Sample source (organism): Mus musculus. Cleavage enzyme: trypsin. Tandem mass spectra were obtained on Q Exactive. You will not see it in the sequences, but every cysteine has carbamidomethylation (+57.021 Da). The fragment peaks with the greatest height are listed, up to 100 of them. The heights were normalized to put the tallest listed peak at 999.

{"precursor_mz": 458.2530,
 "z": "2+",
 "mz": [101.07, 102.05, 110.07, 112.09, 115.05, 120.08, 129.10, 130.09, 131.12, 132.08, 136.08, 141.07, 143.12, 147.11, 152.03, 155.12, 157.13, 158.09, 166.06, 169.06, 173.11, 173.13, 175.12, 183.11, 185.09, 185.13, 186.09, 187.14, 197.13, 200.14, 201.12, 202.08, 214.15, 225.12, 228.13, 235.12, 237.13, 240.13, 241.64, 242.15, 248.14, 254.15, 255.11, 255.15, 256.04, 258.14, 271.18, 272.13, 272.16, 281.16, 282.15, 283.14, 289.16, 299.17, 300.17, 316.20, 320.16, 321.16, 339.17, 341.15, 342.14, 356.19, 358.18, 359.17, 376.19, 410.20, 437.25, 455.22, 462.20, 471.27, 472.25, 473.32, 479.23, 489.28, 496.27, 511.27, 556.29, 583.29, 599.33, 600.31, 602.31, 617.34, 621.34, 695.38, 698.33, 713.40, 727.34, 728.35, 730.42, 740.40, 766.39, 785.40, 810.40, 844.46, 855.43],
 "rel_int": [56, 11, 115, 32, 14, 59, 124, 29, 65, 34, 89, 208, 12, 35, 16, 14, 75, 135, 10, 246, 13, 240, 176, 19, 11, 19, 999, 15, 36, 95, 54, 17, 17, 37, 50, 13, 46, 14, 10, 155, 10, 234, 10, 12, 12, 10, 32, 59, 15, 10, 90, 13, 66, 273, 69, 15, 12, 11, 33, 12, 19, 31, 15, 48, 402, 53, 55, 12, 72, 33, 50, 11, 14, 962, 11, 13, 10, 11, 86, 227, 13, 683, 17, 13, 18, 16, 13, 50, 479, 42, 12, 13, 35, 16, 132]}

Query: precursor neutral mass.
In daltons, 914.491, from (m/z − 1.00728) × 2.

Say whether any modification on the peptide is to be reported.
No, none to report.

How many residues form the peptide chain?
8 residues long.

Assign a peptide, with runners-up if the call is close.
1. ANLQLSNR | 99%

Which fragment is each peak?
186.09 [b2] | 489.28 [y4] | 617.34 [y5] | 730.42 [y6] | 376.19 [y3] | 299.17 [b3] | 169.06 [b2-NH3] | 173.13 [int. LS-CO] | 600.31 [y5-NH3] | 175.12 [y1] | 242.15 [int. LQ] | 158.09 [a2] | 200.14 [int. NL-CO] | 282.15 [b3-NH3] | 599.33 [y5-H2O] | 300.17 [y5-H2O++] | 289.16 [y2] | 272.13 [y2-NH3] | 101.07 [immonium Q] | 201.12 [int. LS] | 410.20 [b4-NH3] | 472.25 [y4-NH3] | 228.13 [int. NL] | 359.17 [y3-NH3] | 471.27 [y4-H2O] | 271.18 [a3] | 112.09 [immonium R-NH3] | 356.19 [int. NLQ] | 183.11 [int. LS-H2O] | 214.15 [int. LQ-CO] | 202.08 [int. SN] | 844.46 [y7] | 358.18 [y3-H2O] | 281.16 [b3-H2O]

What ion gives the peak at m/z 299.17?
m/z 299.17, ion b3, the first 3 residues (ANL), charge 1+.

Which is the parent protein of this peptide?
Cingulin-like protein 1 (Cgnl1, Q6AW69), residues 1166 to 1173.

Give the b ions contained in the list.
b2 and b3.

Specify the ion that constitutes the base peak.
m/z 186.09, ion b2, the first 2 residues (AN), charge 1+.